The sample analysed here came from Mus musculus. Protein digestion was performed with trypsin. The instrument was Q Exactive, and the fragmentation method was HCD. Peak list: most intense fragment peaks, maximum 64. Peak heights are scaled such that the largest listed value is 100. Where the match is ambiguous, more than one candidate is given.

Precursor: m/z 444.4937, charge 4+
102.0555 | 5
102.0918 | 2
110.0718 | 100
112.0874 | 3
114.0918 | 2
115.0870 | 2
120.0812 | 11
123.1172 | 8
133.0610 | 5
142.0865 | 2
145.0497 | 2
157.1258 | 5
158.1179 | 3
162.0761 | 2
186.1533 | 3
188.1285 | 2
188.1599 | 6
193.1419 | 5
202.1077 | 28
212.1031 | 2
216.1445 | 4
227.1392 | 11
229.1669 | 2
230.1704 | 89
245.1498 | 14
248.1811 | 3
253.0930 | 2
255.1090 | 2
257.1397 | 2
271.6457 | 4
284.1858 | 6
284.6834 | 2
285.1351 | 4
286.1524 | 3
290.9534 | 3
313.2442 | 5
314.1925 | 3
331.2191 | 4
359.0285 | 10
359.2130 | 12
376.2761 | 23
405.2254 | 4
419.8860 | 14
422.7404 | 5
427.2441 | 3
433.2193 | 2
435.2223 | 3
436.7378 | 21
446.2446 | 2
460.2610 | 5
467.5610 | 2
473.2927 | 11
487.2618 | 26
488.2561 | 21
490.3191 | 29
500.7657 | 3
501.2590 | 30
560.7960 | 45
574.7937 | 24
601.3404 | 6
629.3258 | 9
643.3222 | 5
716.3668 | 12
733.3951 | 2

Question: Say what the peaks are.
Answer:
110.0718  imm(H)
230.1704  whole tag
501.2590  b6^2
490.3191  y2
574.7937  b7^2
376.2761  y1
436.7378  b5^2
488.2561  b2
359.2130  b1
716.3668  b4
120.0812  imm(F)
473.2927  y2-NH3
601.3404  b3
643.3222  b8^2
460.2610  a2
102.0555  imm(E)
331.2191  a1
285.1351  FH internal
286.1524  RE internal
314.1925  y3^2
112.0874  imm(R-NH3)
433.2193  REF internal
257.1397  FH-CO internal

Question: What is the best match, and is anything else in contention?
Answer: [TMT6plex]-EEIDREFHNK[TMT6plex]
Assignment confidence: very strong

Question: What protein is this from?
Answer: Protein LSM14 homolog A (Lsm14a, Q8K2F8), residues 307 to 316.